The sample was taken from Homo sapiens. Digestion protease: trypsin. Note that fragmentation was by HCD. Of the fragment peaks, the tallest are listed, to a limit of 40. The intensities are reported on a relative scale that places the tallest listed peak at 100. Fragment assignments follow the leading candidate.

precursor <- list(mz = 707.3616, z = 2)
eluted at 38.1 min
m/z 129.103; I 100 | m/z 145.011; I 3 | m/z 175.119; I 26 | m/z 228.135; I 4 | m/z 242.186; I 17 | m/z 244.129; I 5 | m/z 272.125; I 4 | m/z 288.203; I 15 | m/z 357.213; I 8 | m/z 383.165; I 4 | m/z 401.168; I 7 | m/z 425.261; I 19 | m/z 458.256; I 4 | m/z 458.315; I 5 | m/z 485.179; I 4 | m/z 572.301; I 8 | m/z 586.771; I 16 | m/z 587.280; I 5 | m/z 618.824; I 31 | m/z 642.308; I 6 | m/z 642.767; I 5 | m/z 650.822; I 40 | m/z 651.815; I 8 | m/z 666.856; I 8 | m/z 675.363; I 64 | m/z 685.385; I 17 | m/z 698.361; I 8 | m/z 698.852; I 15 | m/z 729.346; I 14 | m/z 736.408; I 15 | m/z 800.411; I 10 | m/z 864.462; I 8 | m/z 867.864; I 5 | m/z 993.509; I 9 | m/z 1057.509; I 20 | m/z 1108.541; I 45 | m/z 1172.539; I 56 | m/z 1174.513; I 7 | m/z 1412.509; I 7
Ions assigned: 175.12 = y(1) | 242.19 = b(2) | 244.13 = int. KD | 288.20 = y(2) | 357.21 = b(3) | 425.26 = y(3) | 572.30 = y(4) | 586.77 = y(9)(2+) | 618.82 = y(10)-CH4SO(2+) | 642.31 = y(10)-NH3(2+) | 650.82 = y(10)(2+) | 675.36 = precursor-CH4SO(2+) | 685.39 = y(5) | 698.36 = precursor-H2O(2+) | 698.85 = precursor-NH3(2+) | 729.35 = b(6) | 736.41 = y(6)-CH4SO | 800.41 = y(6) | 993.51 = y(8)-CH4SO | 1057.51 = y(8) | 1108.54 = y(9)-CH4SO | 1172.54 = y(9)
Proposed sequence: IKDEQDLM(+15.99)HIR
Probability correct: 99%
Close rivals: n/a
Mods: oxidation on M8 | Elemental formula: C59H100N18O20S | Mass error: +0.3 ppm | Protein match: NUAK family SNF1-like kinase 2 (NUAK2, Q9H093) | Location: 88-98